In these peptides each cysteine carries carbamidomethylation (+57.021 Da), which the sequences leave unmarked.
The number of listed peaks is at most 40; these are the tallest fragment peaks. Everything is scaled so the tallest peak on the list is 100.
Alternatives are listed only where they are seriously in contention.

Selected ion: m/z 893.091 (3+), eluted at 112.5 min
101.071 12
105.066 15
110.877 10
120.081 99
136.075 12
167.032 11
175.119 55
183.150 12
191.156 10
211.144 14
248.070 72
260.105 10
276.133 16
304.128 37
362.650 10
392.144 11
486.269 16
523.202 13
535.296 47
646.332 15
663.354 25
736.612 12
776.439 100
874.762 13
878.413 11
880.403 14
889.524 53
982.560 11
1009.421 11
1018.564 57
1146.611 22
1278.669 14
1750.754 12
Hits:
* SCFQPLFQFEDMQEIIQNFVR as its M+1 isotope	highly likely, 90%
Modified residues: only the fixed ones
Calculated mass: 2675.2512 Da
Intensity explained: 78%
Bonds covered: 10 of 20
Protein: Protein NDRG2 (NDRG2, Q9UN36)
Residues: 77-97
Organism: Homo sapiens
Annotation: 776.439 = y6+, 120.081 = imm(F), 248.070 = b2+, 1018.564 = y8+, 175.119 = y1+, 889.524 = y7+, 535.296 = y4+, 663.354 = y5+, 1146.611 = y9+, 486.269 = internal FQPL, 276.133 = internal FQ, 646.332 = y5-NH3+, 211.144 = internal PL, 880.403 = b7+, 523.202 = b4+, 183.150 = internal PL-CO, 101.071 = imm(Q), 392.144 = internal FED, 260.105 = internal MQ

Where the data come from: Organism of origin: Homo sapiens. How were the ions fragmented? By HCD.